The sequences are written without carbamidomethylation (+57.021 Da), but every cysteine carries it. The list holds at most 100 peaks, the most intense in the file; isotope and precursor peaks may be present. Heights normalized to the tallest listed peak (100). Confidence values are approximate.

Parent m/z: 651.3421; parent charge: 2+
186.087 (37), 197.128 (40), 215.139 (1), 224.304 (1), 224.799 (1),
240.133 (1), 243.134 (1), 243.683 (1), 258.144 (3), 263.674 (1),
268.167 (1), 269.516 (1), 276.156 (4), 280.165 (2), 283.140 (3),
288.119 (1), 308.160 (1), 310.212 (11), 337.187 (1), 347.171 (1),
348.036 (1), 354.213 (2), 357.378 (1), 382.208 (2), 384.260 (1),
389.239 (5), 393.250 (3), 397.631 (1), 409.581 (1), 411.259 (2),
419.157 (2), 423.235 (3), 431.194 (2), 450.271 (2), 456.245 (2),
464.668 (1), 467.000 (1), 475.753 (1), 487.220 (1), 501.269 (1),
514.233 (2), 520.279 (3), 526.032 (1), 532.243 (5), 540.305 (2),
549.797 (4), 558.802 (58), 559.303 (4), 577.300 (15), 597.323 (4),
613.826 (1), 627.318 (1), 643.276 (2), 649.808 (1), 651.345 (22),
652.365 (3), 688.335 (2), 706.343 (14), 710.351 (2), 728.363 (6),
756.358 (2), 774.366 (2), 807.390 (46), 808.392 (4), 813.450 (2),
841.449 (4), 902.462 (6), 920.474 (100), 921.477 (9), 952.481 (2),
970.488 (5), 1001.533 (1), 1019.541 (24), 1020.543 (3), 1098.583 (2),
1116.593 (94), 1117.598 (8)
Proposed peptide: GQPVLTEGMLEK
How sure: high
Mods: none | Precursor mass error: -0.0 ppm | Share of listed intensity explained: 89% | Backbone bonds with an ion: 9 of 11 | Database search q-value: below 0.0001 | Taxon: Chaetomium thermophilum | Neutral mass: 1300.670 Da
Interpreted peaks:
y8 920.474
y10 1116.593
y10++ 558.802
y7 807.390
PV internal 197.128
b2 186.087
y9 1019.541
precursor++ 651.345
y5 577.300
y6 706.343
PVL internal 310.212
y8 iso1 921.477
y10 iso1 1117.598
y8-H2O 902.462
y3 389.239
PVLTEG internal 597.323
y2 276.156
y7 iso1 808.392
y10-H2O++ 549.797
y10++ iso1 559.303
b3 283.140
y2-H2O 258.144
y9 iso1 1020.543
y4 520.279
a4 354.213
PVLT internal 411.259
y10-H2O 1098.583
b4 382.208
EGML internal 431.194
y6-H2O 688.335
PVLTE internal 540.305
TEGM internal 419.157
y9-H2O 1001.533
y9-H2O++ 501.269
y11-H2O++ 613.826
LT internal 215.139
TEG internal 288.119
LE internal 243.134

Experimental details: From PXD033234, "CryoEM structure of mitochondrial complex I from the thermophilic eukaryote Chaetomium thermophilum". This sample is of Thermochaetoides thermophila origin. The digesting enzyme was trypsin. Instrument: Orbitrap Fusion Lumos (fragmentation by HCD).